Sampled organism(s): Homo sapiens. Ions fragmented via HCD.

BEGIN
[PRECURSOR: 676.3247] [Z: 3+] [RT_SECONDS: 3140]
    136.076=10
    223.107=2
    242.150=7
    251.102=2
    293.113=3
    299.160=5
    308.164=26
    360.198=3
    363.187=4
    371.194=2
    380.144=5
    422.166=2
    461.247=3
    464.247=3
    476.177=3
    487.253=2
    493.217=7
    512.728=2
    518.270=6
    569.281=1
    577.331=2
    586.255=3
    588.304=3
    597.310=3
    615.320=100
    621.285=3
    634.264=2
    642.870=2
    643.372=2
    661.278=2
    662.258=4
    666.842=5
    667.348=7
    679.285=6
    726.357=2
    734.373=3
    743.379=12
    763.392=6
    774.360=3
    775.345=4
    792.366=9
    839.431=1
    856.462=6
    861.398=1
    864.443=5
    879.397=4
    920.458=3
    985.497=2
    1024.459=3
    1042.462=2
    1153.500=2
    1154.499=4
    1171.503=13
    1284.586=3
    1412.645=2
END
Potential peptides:
* SGYNAWLSYELQPGTGGAR, 99%
Calculated monoisotopic mass: 2025.9545 Da
Precursor error: -1.1 ppm
Backbone bonds with an ion: 11 of 18
Residues whose order the peaks leave open: S1-N4, A5-W6, G16-R19
Explained peaks: 136.076 imm Y; 223.107 internal SY-CO; 242.150 internal LQ; 251.102 internal SY; 293.113 internal YE; 299.160 y7-H2O^2+; 308.164 y7^2+; 360.198 y4; 363.187 y8-H2O^2+; 371.194 internal ELQ; 380.144 internal SYE; 422.166 b4; 461.247 y5; 476.177 b5-NH3; 518.270 y6; 597.310 y7-H2O; 615.320 y7; 661.278 b6-H2O; 662.258 b6-NH3; 679.285 b6; 726.357 y8-NH3; 743.379 y8; 774.360 b7-H2O; 775.345 b7-NH3; 792.366 b7; 839.431 y9-NH3; 856.462 y9; 879.397 b8; 985.497 y10; 1024.459 b9-H2O; 1042.462 b9; 1153.500 b10-H2O; 1171.503 b10; 1284.586 b11; 1412.645 b12